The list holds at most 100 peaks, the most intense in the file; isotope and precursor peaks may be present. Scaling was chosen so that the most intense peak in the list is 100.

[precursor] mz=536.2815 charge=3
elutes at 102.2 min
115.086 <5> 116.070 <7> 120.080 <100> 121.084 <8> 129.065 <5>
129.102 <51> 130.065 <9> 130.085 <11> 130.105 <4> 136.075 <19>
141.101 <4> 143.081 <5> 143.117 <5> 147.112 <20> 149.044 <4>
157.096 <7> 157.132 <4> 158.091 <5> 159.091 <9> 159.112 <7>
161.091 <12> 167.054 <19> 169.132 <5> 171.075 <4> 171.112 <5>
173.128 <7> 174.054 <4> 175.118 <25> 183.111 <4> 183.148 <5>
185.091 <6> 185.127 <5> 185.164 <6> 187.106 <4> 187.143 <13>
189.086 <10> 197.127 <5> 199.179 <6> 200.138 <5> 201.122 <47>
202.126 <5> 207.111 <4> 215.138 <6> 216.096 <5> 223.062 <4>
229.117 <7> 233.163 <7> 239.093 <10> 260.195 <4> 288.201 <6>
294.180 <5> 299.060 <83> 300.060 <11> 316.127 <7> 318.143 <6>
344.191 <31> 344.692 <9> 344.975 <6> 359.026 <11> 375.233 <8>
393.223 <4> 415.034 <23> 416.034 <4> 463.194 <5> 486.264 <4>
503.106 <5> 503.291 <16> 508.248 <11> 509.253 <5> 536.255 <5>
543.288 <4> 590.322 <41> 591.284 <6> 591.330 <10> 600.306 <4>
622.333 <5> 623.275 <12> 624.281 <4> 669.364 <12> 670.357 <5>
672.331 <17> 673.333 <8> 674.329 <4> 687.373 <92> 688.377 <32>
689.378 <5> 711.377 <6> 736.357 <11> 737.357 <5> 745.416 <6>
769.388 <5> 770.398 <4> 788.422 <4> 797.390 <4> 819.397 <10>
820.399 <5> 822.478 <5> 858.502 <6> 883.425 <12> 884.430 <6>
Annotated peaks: 175.118 y1 +R | 288.201 y2 +L | 375.233 y3 +S | 503.291 y4 +Q | 590.322 y5 +S | 687.373 y6 +P | 344.191 y6(2+) | 788.422 y7 +T | 229.117 b2 +DI | 543.288 b4 +KW | 672.331 b5 +E | 819.397 b6 +F | 158.091 y1-NH3 | 486.264 y4-NH3 | 669.364 y6-H2O | 201.122 a2 | 157.096 internal PS-CO | 185.091 internal PS | 216.096 internal SQ | 316.127 internal WE | 463.194 internal WEF | 591.284 internal KWEF | 120.080 imm F | 159.091 imm W | 121.084 imm F M+1 | 202.126 a2 M+1 | 344.692 y6(2+) M+1 | 591.330 y5 M+1 | 673.333 b5 M+1 | 688.377 y6 M+1 | 689.378 y6 M+2 | 820.399 b6 M+1
Potential peptides:
1. DIKWEFTPSQSLR | 0.99
PTMs: none; Molecular formula: C73H111N19O22; Precursor mass error: +4.7 ppm; Backbone bonds with an ion: 10 of 12; Protein: H(+)-transporting two-sector ATPase (ATP6V1A, A0A671TRX5); Protein positions: 130-142; Protein's organism: Sparus aurata; Residues the ladder does not order: D1-I2, K3-W4

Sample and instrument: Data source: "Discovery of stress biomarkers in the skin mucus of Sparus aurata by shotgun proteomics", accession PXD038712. The sample originates from Sparus aurata. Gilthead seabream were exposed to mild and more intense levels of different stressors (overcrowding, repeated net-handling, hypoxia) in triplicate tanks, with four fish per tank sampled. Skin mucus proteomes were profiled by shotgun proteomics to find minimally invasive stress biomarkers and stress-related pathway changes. Conditions of this sample: material: skin mucus; treatment: hypoxia. Protease for the digest: trypsin. Mass spectrometer used: Q Exactive.